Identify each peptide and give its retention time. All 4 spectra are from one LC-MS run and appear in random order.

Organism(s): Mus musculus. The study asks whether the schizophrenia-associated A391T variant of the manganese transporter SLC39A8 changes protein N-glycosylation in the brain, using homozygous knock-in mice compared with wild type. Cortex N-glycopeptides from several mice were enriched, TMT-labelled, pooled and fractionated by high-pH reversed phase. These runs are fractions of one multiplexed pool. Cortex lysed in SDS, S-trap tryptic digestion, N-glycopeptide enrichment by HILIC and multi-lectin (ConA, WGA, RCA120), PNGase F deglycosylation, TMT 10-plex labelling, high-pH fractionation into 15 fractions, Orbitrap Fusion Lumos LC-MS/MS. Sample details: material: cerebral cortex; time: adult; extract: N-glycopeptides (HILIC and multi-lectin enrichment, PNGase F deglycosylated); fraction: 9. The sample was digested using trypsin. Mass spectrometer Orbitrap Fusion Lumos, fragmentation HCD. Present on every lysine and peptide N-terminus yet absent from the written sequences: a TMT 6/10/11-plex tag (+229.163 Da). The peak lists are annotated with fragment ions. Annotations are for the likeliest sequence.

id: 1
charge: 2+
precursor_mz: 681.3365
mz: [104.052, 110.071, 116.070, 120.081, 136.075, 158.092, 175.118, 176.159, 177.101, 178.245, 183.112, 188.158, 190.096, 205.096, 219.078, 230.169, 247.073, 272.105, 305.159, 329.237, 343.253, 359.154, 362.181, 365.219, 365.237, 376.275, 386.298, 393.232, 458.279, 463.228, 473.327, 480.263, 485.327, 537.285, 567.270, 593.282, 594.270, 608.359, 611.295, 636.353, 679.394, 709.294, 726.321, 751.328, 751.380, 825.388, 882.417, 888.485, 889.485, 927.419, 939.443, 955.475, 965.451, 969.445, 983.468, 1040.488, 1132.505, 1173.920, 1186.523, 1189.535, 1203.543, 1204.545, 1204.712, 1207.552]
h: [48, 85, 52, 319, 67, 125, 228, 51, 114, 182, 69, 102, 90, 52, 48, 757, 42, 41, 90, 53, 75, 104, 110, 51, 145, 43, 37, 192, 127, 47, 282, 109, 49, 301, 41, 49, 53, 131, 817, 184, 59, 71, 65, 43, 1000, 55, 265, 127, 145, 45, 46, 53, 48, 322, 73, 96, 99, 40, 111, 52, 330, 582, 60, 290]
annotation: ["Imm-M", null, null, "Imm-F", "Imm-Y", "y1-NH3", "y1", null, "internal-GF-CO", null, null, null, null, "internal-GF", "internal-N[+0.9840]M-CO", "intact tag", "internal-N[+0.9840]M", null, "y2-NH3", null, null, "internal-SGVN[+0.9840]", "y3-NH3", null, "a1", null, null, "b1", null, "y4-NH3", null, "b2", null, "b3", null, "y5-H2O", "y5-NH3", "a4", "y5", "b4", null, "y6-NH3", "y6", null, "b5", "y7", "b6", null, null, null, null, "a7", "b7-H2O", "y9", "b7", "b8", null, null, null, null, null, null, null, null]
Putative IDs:
1. YSGVN[+0.9840]MTGFR	0.99
Retention time: 44.9 min

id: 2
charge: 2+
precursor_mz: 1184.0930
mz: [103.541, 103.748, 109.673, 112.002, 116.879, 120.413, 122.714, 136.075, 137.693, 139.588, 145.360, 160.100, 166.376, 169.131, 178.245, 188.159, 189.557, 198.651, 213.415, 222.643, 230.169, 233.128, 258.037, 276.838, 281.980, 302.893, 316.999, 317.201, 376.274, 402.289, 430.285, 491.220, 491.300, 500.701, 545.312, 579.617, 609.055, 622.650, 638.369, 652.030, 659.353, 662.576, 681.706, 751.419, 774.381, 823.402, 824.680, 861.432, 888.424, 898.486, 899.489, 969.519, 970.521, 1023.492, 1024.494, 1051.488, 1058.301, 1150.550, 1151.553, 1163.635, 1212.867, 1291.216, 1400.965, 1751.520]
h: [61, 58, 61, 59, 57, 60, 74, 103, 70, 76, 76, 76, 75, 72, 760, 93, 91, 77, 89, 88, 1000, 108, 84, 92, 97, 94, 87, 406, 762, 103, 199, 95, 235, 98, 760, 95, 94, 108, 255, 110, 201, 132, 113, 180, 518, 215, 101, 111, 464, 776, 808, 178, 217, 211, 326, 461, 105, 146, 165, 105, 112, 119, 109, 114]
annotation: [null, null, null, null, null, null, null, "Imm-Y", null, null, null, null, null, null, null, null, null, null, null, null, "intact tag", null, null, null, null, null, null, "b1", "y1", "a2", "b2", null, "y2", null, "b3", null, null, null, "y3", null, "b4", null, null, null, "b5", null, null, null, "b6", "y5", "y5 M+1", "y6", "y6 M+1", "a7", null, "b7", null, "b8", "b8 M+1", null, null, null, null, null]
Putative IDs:
1. SLDNDNYVFTAPYFN[+0.9840]K	0.99
Retention time: 55.1 min

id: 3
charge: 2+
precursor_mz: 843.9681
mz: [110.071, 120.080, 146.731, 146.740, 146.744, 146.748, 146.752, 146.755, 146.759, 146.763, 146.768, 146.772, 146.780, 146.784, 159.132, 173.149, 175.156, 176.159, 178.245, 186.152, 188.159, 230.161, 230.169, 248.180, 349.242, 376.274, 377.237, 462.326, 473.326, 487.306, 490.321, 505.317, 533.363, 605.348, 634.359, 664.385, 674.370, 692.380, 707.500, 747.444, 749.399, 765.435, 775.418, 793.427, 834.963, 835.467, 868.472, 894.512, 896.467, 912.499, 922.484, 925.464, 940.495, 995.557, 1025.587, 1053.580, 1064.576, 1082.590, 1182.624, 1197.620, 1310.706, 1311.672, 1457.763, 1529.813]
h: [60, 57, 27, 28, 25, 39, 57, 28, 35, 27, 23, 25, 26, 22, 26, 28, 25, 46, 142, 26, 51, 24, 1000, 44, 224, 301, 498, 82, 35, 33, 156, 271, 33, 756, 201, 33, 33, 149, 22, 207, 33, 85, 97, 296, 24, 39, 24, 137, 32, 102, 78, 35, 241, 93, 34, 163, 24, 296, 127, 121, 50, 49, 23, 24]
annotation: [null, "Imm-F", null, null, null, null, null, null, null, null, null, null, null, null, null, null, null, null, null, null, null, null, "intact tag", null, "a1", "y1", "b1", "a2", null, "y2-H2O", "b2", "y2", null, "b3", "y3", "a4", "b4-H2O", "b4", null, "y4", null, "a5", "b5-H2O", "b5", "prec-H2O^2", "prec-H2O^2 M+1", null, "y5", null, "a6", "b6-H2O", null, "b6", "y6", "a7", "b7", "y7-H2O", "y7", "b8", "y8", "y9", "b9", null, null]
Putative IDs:
1. FIN[+0.9840]STFLEQ[+0.9840]K	0.99
Retention time: 55.2 min

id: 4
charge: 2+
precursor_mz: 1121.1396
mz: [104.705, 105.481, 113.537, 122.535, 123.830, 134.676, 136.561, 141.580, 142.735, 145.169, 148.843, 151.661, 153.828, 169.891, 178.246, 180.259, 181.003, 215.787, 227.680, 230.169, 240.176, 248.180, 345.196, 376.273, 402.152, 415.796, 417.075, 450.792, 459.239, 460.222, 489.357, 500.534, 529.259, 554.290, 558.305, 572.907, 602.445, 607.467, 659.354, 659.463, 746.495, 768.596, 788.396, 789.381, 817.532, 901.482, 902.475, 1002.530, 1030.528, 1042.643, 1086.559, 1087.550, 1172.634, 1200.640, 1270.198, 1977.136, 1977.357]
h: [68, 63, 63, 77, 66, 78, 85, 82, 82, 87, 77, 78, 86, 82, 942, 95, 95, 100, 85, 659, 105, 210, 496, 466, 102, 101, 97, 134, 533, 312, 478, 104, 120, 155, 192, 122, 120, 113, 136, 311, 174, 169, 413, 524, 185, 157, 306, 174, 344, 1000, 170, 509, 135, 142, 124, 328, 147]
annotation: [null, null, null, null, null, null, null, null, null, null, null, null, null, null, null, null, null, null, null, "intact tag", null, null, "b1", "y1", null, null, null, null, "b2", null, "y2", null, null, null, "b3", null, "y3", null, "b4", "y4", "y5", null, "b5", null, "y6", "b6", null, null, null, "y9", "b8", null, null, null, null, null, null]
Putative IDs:
1. N[+0.9840]NVTEIQGIPGAASGLIK	0.90
2. NN[+0.9840]VTEIQGIPGAASGLIK	0.05
Same sequence; the site is what is uncertain.
Retention time: 54.2 min